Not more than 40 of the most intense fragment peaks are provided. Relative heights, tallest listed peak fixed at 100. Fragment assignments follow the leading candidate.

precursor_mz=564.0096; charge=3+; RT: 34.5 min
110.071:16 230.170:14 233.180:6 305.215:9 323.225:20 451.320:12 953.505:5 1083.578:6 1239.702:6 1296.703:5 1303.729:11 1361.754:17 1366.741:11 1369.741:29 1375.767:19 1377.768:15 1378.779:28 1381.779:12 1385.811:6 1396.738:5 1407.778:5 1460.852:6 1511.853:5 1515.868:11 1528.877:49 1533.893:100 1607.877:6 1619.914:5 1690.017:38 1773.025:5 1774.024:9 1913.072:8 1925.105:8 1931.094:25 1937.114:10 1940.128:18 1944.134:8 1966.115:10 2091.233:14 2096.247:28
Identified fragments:
  1690.017 p
  451.320 y1
  305.215 cleaved tag
  1239.702 b6
  953.505 y6
Rank 1: [+304.2071]-K[+304.2071]AAC[+57.0215]AEK[+304.2071], high
Mods: a TMTpro tag on the N-terminus, a TMTpro tag on K1, carbamidomethylation on C4 and a TMTpro tag on K7
Molecular formula: C55[13C]21H131N13[15N]6O20S
Precursor mass error: +0.3 ppm
Share of listed intensity explained: 11%
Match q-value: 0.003
Order not fixed by the main ion series: A2-E6

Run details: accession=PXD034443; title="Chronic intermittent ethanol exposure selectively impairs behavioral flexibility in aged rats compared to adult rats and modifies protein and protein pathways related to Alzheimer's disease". The sample comes from Rattus norvegicus. Recorded for this sample: material: hippocampus; time: young adult (8 weeks old at start); tmt mix: ethanol gavage and water gavage rats; fraction: 12. The enzyme used for digestion was trypsin. Analysis was carried out on Q Exactive HF.